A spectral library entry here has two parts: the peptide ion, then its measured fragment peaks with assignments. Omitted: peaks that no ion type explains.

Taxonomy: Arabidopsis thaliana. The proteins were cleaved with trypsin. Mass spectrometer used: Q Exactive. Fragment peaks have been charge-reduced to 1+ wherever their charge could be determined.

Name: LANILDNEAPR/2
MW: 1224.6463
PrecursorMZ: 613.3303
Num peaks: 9
185.128 58 b(2)
255.145 50 y(2)-NH3
299.170 428 b(3)
384.262 73 a(4)
412.254 73 b(4)
586.292 192 y(5)
701.319 584 y(6)
814.403 999 y(7)
927.481 83 y(8)
Conf.: secure